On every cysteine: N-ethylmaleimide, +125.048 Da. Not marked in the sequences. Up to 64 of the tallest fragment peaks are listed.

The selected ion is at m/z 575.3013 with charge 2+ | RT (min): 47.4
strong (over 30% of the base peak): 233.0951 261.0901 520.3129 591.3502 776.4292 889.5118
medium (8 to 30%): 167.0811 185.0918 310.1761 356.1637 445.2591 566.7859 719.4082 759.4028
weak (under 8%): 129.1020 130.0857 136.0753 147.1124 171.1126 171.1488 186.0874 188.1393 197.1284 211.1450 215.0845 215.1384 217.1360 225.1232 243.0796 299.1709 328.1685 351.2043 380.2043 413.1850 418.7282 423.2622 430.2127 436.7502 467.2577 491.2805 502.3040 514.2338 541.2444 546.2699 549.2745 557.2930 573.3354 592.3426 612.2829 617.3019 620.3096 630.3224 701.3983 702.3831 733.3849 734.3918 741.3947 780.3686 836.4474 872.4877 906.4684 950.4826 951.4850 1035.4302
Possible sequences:
* EMIGQAPLYK (near certain)
PTMs: none; Chemical formula: C52H84N12O15S; Theoretical neutral mass: 1148.5900 Da; Share of listed intensity explained: 80%; Backbone bonds with an ion: 8 of 9; Order taken from the database: E1-M2
Annotated peaks: {"147.1124": "y1", "310.1761": "y2", "423.2622": "y3", "520.3129": "y4", "591.3502": "y5", "719.4082": "y6", "776.4292": "y7", "889.5118": "y8", "445.2591": "y8 2+", "261.0901": "b2", "129.1020": "y1-H2O", "130.0857": "y1-NH3", "502.3040": "y4-H2O", "702.3831": "y6-NH3", "759.4028": "y7-NH3", "380.2043": "y7-NH3 2+", "872.4877": "y8-NH3", "436.7502": "y8-NH3 2+", "243.0796": "b2-H2O", "356.1637": "b3-H2O", "413.1850": "b4-H2O", "541.2444": "b5-H2O", "612.2829": "b6-H2O", "233.0951": "a2", "566.7859": "precursor-NH3 2+", "171.1126": "int. IG", "186.0874": "int. GQ", "211.1450": "int. PL", "299.1709": "int. IGQ", "430.2127": "int. MIGQ", "136.0753": "Imm-Y"}

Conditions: Species listed for the study: Yarrowia lipolytica and Rhodotorula toruloides. Sample conditions: strain: IFO0880; material: cells; method: label-free data-dependent acquisition, Orbitrap Fusion Lumos. The protein sample was treated with trypsin for digestion. MS/MS fragmentation: HCD.